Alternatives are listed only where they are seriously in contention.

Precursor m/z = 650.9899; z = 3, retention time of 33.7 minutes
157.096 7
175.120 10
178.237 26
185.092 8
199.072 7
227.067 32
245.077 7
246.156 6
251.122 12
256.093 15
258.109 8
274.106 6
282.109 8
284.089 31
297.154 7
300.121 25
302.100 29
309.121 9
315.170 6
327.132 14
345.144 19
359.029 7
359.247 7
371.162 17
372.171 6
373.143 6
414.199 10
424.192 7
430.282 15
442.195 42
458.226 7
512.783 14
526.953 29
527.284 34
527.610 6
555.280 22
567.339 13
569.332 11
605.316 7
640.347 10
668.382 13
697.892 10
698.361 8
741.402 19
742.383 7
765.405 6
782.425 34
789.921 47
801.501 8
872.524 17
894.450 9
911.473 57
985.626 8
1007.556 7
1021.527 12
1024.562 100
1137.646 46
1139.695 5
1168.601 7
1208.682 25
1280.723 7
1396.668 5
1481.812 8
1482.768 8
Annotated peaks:
- y1, 175.120
- internal-PS, 185.092
- b2-H2O, 227.067
- b2, 245.077
- y2, 246.156
- internal-DAA, 258.109
- a3, 274.106
- internal-PSD-H2O, 282.109
- b3-H2O, 284.089
- internal-PSD, 300.121
- b3, 302.100
- a4, 345.144
- y3, 359.247
- b4, 373.143
- y4, 430.282
- internal-PSDAA, 442.195
- internal-LENT, 458.226
- y9++, 512.783
- internal-PSDAAI, 555.280
- y5, 567.339
- y10++, 569.332
- y6, 668.382
- y14++, 741.402
- y7-NH3, 765.405
- y7, 782.425
- y15++, 789.921
- y8-NH3, 894.450
- y8, 911.473
- y9, 1024.562
- y10, 1137.646
- y11, 1208.682
Sequence: EDGAPSDAAILENTHALAR, 99%
Elemental formula: C81H131N25O31; Precursor error: +1.8 ppm; Matched intensity: 66%; Backbone bonds with an ion: 15 of 18; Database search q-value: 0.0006; Source protein: Uncharacterized protein (I4F81_005438, A0ACC3BYT9); Protein positions: 206-224; Precursor neutral mass: 1949.948 Da

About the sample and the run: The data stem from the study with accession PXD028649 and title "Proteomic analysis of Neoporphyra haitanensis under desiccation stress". The sample is from Pyropia haitanensis. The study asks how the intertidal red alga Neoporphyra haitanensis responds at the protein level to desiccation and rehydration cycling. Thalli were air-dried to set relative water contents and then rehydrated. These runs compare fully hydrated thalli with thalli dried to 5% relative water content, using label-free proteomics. Freeze-dried thalli lysed in SDT buffer, acetone-precipitated, trypsin-digested, desalted; peptides fractionated and analysed by nano-LC (Easy-nLC 1200, PepMap C18) MS/MS on an Orbitrap Fusion Lumos; label-free quantification. Enzyme used for proteolysis: trypsin. How were the spectra acquired? On Orbitrap Fusion Lumos, using HCD.